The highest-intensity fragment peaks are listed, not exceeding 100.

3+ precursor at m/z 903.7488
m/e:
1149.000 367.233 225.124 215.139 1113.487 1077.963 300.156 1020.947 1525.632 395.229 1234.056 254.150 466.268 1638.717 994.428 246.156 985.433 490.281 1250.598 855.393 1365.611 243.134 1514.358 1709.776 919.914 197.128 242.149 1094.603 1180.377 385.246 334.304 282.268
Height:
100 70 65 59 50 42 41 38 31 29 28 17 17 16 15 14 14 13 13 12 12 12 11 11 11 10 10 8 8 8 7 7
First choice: ELGIAANAMEALC(cam)DQKDEMEMIAR
Match confidence: confident, 99%
Modifications: carbamidomethylation on C13 | Molecular formula: C110H185N31O40S4 | Theoretical neutral mass: 2708.2278 Da | Mass error: -1.2 ppm | Intensity explained: 82% | Bond coverage: 16 of 23 | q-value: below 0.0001 | From protein: Glutamine--fructose-6-phosphate aminotransferase [isomerizing] (glmS, P0CI73) | Species: Bacillus subtilis
Assigned peaks:
a2+: 215.139
b2-H2O+: 225.124
internal GIA: 242.149
b2+: 243.134
y2+: 246.156
b3+: 300.156
b4-H2O+: 395.229
b5-H2O+: 466.268
y4+: 490.281
y14++: 855.393
y15++: 919.914
y16++: 985.433
y8+: 994.428
y17++: 1020.947
y18++: 1077.963
y19++: 1113.487
y20++: 1149.000
y22++: 1234.056
y10+: 1250.598
y11+: 1365.611
y12+: 1525.632
y13+: 1638.717
y14+: 1709.776

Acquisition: The study's record names Escherichia coli and Bacillus subtilis subsp. subtilis 6051-HGW. Peptides were generated by digestion with trypsin. Spectra from Q Exactive Plus, fragmentation method HCD.